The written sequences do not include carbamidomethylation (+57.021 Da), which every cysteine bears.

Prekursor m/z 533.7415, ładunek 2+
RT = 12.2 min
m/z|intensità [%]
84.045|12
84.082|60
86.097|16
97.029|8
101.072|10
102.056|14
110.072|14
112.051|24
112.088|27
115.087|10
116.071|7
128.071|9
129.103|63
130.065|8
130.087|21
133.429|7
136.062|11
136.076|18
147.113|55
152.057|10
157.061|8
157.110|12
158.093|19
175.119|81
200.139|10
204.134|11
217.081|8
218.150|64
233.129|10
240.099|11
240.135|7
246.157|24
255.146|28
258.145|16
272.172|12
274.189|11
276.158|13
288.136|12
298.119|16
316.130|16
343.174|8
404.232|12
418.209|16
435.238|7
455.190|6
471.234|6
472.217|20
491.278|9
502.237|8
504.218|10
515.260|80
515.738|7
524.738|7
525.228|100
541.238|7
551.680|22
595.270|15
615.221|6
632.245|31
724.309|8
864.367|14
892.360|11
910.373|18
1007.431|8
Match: RGEECPYR
Confidence: 99%
Bonds covered: 5 of 7
Protein: Pre-mRNA-splicing factor RBM22 (RBM22, Q9NW64)
Residues: 175-182
Peak labels:
84.045	immonium E-18
102.056	immonium E
112.088	immonium R-17
136.076	immonium Y
157.110	y1-18
158.093	y1-17
175.119	y1
343.174	b3
418.209	y3-17
435.238	y3
455.190	b4-17
472.217	b4
524.738	p-18(2+)
525.228	p-17(2+)
595.270	y4
615.221	b5-17
632.245	b5
724.309	y5
864.367	a7
892.360	b7
910.373	y7

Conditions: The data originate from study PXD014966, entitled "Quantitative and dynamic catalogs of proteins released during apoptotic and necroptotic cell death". The sample originates from Homo sapiens. Sample conditions: time: 3 h; method: label-free. Digestion protease: trypsin. Fragmentation was carried out by HCD.